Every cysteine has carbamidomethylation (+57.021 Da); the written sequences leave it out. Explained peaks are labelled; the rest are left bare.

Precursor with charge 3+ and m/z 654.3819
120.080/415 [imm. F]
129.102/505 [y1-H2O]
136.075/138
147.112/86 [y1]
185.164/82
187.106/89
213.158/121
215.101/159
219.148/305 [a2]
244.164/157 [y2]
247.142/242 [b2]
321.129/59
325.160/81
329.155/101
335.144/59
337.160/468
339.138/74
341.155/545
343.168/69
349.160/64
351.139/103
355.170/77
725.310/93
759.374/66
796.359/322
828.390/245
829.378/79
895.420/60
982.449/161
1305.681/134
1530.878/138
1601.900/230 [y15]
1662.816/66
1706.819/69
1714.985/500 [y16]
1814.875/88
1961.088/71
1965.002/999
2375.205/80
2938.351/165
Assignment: FVIATSTKVDISDVKIPK
Match confidence: 90%
Modified residues: none; Theoretical neutral mass: 1960.1245 Da; Precursor mass error: -0.3 ppm; Matched intensity: 32%; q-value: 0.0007; Protein's organism: Mus musculus

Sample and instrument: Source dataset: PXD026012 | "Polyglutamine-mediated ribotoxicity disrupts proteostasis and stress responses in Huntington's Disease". Species listed for the study: Homo sapiens and Mus musculus. Sample conditions: method: HCD, Orbitrap MS/MS peak list (MaxQuant). Digestion was done with trypsin. These are deconvoluted peaks, so an ion of higher charge, the precursor included, can appear at its 1+ m/z.